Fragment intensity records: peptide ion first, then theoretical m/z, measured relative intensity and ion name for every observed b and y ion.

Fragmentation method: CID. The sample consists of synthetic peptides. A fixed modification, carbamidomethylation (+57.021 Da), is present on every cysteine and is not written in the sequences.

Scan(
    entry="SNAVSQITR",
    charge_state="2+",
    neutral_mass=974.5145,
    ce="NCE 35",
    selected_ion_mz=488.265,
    ions=[(604.341,1000,"y5+"),(703.410,396,"y6+"),(273.119,215,"b3+"),(372.188,194,"b4+"),(774.447,176,"y7+"),(202.082,145,"b2+"),(276.167,119,"y2+"),(517.309,110,"y4+"),(389.251,87,"y3+"),(175.119,80,"y1+"),(587.278,73,"b6+"),(459.220,64,"b5+"),(700.362,58,"b7+"),(801.410,56,"b8+"),(387.727,46,"y7++"),(259.158,10,"y4++"),(352.208,6,"y6++")]
)

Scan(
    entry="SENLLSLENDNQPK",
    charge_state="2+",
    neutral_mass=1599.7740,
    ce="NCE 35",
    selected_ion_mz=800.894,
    ions=[(1044.496,1000,"y9+"),(844.380,539,"y7+"),(1357.623,450,"b12+"),(715.337,380,"y6+"),(957.464,338,"y8+"),(1157.580,300,"y10+"),(557.293,231,"b5+"),(444.209,153,"b4+"),(244.166,110,"y2+"),(692.857,103,"y12++"),(757.378,101,"y13++"),(757.409,101,"b7+"),(601.294,95,"y5+"),(644.325,92,"b6+"),(886.452,91,"b8+"),(331.125,69,"b3+"),(1115.521,65,"b10+"),(486.267,52,"y4+"),(1270.664,45,"y11+"),(1229.564,42,"b11+"),(1000.495,42,"b9+"),(579.293,27,"y10++"),(372.224,25,"y3+"),(635.836,20,"y11++"),(1454.676,18,"b13+"),(1384.707,14,"y12+"),(479.235,4,"y8++")]
)

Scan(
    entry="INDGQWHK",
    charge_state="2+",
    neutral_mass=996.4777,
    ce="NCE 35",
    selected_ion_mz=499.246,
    ions=[(442.704,1000,"y7++"),(770.358,877,"y6+"),(655.331,540,"y5+"),(851.379,267,"b7+"),(884.401,248,"y7+"),(343.161,247,"b3+"),(228.134,231,"b2+"),(470.251,157,"y3+"),(385.683,112,"y6++"),(284.172,84,"y2+"),(328.169,77,"y5++"),(147.113,36,"y1+"),(528.241,35,"b5+"),(598.310,35,"y4+"),(714.321,29,"b6+"),(400.183,16,"b4+"),(299.658,1,"y4++")]
)

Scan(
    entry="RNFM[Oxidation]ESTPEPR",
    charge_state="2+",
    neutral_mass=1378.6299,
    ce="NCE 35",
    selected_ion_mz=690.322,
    ions=[(1108.473,1000,"b9+"),(272.172,674,"y2+"),(1109.493,371,"y9+"),(882.377,73,"b7+"),(498.267,36,"y4+"),(1223.536,30,"y10+"),(612.272,30,"y10++"),(1205.526,19,"b10+"),(781.330,17,"b6+"),(599.315,15,"y5+"),(815.389,14,"y7+"),(694.298,14,"b5+"),(603.266,12,"b10++"),(565.255,10,"b4+"),(391.169,10,"b6++"),(962.425,10,"y8+"),(490.219,9,"b8++"),(401.214,8,"y3+"),(347.652,6,"b5++"),(555.250,6,"y9++"),(418.220,5,"b3+"),(686.347,5,"y6+"),(408.198,4,"y7++"),(300.161,2,"y5++")]
)

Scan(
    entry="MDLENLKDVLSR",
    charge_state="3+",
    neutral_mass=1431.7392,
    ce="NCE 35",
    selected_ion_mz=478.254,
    ions=[(651.357,1000,"y11++"),(593.843,348,"y10++"),(537.301,96,"y9++"),(247.075,70,"b2+"),(375.235,43,"y3+"),(589.330,37,"y5+"),(360.159,15,"b3+"),(359.216,14,"y6++"),(472.780,14,"y8++"),(262.151,13,"y2+"),(717.425,11,"y6+"),(716.328,10,"b6+"),(603.244,6,"b5+"),(175.119,6,"y1+"),(474.303,6,"y4+"),(529.763,6,"b9++"),(586.305,5,"b10++"),(489.201,3,"b4+"),(959.450,3,"b8+"),(830.509,2,"y7+"),(295.169,2,"y5++"),(188.121,2,"y3++"),(944.552,1,"y8+"),(629.821,1,"b11++"),(844.423,1,"b7+"),(237.655,1,"y4++"),(1058.519,1,"b9+"),(1073.595,1,"y9+")]
)

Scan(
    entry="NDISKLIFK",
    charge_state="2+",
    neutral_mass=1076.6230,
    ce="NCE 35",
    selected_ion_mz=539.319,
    ions=[(735.476,1000,"y6+"),(848.560,509,"y7+"),(424.784,431,"y7++"),(482.297,331,"y8++"),(343.161,287,"b3+"),(784.456,248,"b7+"),(294.181,235,"y2+"),(230.077,229,"b2+"),(520.349,184,"y4+"),(931.525,167,"b8+"),(648.444,142,"y5+"),(407.265,113,"y3+"),(671.372,74,"b6+"),(430.193,46,"b4+"),(963.587,30,"y8+"),(558.288,20,"b5+"),(368.242,14,"y6++"),(392.732,6,"b7++"),(466.266,5,"b8++")]
)

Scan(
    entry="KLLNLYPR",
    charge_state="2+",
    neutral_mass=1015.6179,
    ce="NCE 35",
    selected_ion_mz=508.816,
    ions=[(775.446,1000,"y6+"),(888.530,692,"y7+"),(662.362,464,"y5+"),(435.235,326,"y3+"),(548.319,195,"y4+"),(272.172,129,"y2+"),(745.461,98,"b6+"),(242.186,70,"b2+"),(582.397,66,"b5+"),(355.270,65,"b3+"),(175.119,24,"y1+"),(469.313,22,"b4+"),(842.513,15,"b7+"),(388.227,10,"y6++"),(444.769,10,"y7++"),(331.685,4,"y5++"),(421.760,2,"b7++"),(373.234,1,"b6++")]
)

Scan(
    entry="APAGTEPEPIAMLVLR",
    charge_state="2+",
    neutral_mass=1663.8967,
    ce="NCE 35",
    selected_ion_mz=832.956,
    ions=[(1138.665,1000,"y10+"),(912.570,148,"y8+"),(527.246,147,"b6+"),(1267.708,125,"y11+"),(797.437,115,"y15++"),(815.517,87,"y7+"),(702.433,59,"y6+"),(1425.777,57,"y13+"),(753.341,44,"b8+"),(1496.814,42,"y14+"),(1368.755,41,"y12+"),(500.355,37,"y4+"),(569.836,35,"y10++"),(631.396,32,"y5+"),(1041.613,30,"y9+"),(1165.556,22,"b12+"),(748.911,21,"y14++"),(1278.640,17,"b13+"),(963.478,16,"b10+"),(288.203,15,"y2+"),(398.203,14,"b5+"),(1377.708,14,"b14+"),(1490.792,14,"b15+"),(297.156,12,"b4+"),(387.271,11,"y3+"),(1034.515,11,"b11+"),(456.789,10,"y8++"),(713.392,8,"y13++"),(624.299,6,"b7+"),(634.358,6,"y11++"),(850.394,5,"b9+"),(240.134,4,"b3+"),(521.310,2,"y9++"),(1593.867,2,"y15+")]
)

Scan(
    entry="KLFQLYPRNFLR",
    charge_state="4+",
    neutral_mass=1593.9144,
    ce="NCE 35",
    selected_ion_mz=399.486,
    ions=[(483.269,1000,"y7++"),(630.397,943,"b5+"),(175.119,670,"y1+"),(539.811,660,"y8++"),(517.313,285,"b4+"),(322.515,226,"y7+++"),(549.314,192,"y4+"),(389.255,162,"b3+"),(268.161,160,"y6+++"),(259.160,159,"b4++"),(360.210,155,"y8+++"),(288.203,138,"y2+"),(353.211,119,"y5++"),(387.557,105,"b9+++"),(489.614,95,"y11+++"),(435.271,84,"y3+"),(474.275,73,"b11+++"),(242.186,61,"b2+"),(445.760,57,"b7++"),(436.580,53,"b10+++"),(195.131,40,"b3++"),(793.461,15,"b6+"),(654.367,13,"b10++"),(677.375,13,"y10++"),(275.161,11,"y4++"),(402.896,10,"y9+++"),(218.139,9,"y3++"),(401.738,5,"y6++"),(705.415,3,"y5+"),(802.468,1,"y6+"),(1078.616,1,"y8+"),(603.841,1,"y9++")]
)

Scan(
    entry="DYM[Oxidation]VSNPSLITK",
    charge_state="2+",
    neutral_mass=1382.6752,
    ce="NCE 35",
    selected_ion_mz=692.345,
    ions=[(859.488,1000,"y8+"),(658.413,845,"y6+"),(553.300,555,"y10++"),(426.133,521,"b3+"),(958.557,503,"y9+"),(525.201,419,"b4+"),(1136.529,381,"b10+"),(772.456,378,"y7+"),(248.160,248,"y2+"),(612.233,219,"b5+"),(726.276,203,"b6+"),(361.245,157,"y3+"),(1023.445,112,"b9+"),(1105.592,84,"y10+"),(1237.577,79,"b11+"),(634.831,79,"y11++"),(474.329,68,"y4+"),(561.361,49,"y5+"),(910.361,33,"b8+"),(823.329,29,"b7+"),(279.098,11,"b2+"),(430.248,3,"y8++")]
)

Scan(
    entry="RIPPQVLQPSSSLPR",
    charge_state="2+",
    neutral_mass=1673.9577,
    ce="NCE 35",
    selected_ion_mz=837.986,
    ions=[(1405.780,1000,"y13+"),(703.394,917,"y13++"),(932.568,655,"b8+"),(1403.801,487,"b13+"),(743.405,360,"y7+"),(1518.864,289,"y14+"),(984.547,233,"y9+"),(691.425,203,"b6+"),(1500.853,180,"b14+"),(804.509,159,"b7+"),(871.463,152,"y8+"),(270.192,146,"b2+"),(1308.727,145,"y12+"),(654.867,128,"y12++"),(592.357,115,"b5+"),(558.830,109,"b10++"),(559.320,109,"y5+"),(1290.716,105,"b12+"),(606.341,98,"y11++"),(646.352,90,"y6+"),(272.172,80,"y2+"),(1083.616,80,"y10+"),(385.256,79,"y3+"),(1116.652,67,"b10+"),(759.936,64,"y14++"),(372.206,63,"y7++"),(1203.684,56,"b11+"),(472.288,43,"y4+"),(367.245,42,"b3+"),(702.404,40,"b13++"),(602.346,30,"b11++"),(1211.674,28,"y11+"),(464.298,28,"b4+"),(515.314,27,"b9++"),(1029.620,26,"b9+"),(436.235,23,"y8++"),(542.311,19,"y10++")]
)

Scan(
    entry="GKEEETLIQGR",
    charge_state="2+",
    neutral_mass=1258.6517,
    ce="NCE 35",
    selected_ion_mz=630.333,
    ions=[(1074.543,1000,"y9+"),(687.415,761,"y6+"),(945.500,757,"y8+"),(473.254,715,"y8++"),(473.283,715,"y4+"),(586.367,546,"y5+"),(816.457,532,"y7+"),(360.199,509,"y3+"),(573.251,391,"b5+"),(787.383,335,"b7+"),(900.467,318,"b8+"),(674.299,201,"b6+"),(601.822,185,"y10++"),(1028.526,179,"b9+"),(315.166,164,"b3+"),(232.140,159,"y2+"),(543.277,158,"b10++"),(444.209,114,"b4+"),(186.124,112,"b2+"),(1085.547,91,"b10+"),(514.767,57,"b9++"),(394.195,52,"b7++"),(344.211,36,"y6++"),(287.129,12,"b5++")]
)

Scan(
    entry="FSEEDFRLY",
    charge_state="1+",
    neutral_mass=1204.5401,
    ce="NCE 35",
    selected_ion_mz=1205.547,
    ions=[(598.335,1000,"y4+"),(911.389,316,"b7+"),(842.404,138,"y6+"),(1024.473,116,"b8+"),(713.362,108,"y5+"),(608.220,45,"b5+"),(971.447,24,"y7+"),(451.266,20,"y3+"),(1058.479,20,"y8+"),(755.288,16,"b6+"),(493.193,10,"b4+"),(364.150,2,"b3+")]
)

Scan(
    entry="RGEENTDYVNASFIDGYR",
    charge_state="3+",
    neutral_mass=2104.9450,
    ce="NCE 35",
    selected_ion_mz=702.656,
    ions=[(625.276,1000,"b11++"),(623.315,800,"y5+"),(857.415,783,"y7+"),(510.231,502,"y4+"),(770.383,499,"y6+"),(798.868,406,"b14++"),(668.792,338,"b12++"),(965.396,313,"b8+"),(1042.495,313,"y9+"),(966.424,310,"b17++"),(856.382,275,"b15++"),(589.757,274,"b10++"),(1064.464,257,"b9+"),(928.452,176,"y8+"),(395.204,173,"y3+"),(532.736,162,"b9++"),(483.202,153,"b8++"),(521.751,141,"y9++"),(884.892,135,"b16++"),(802.333,133,"b7+"),(742.326,123,"b13++"),(571.285,96,"y10++"),(652.817,66,"y11++"),(464.730,54,"y8++"),(385.695,47,"y6++"),(338.182,45,"y2+"),(1178.507,45,"b10+"),(586.258,38,"b5+"),(343.172,36,"b3+"),(687.306,36,"b6+"),(429.211,36,"y7++"),(1141.564,32,"y10+"),(1249.544,31,"b11+"),(344.156,28,"b6++"),(472.215,24,"b4+"),(1336.576,22,"b12+"),(946.919,21,"y16++"),(817.876,14,"y14++"),(1304.627,10,"y11+"),(975.429,7,"y17++"),(401.670,6,"b7++"),(214.130,5,"b2+"),(312.161,4,"y5++"),(882.397,3,"y15++"),(1419.654,3,"y12+"),(1483.645,1,"b13+")]
)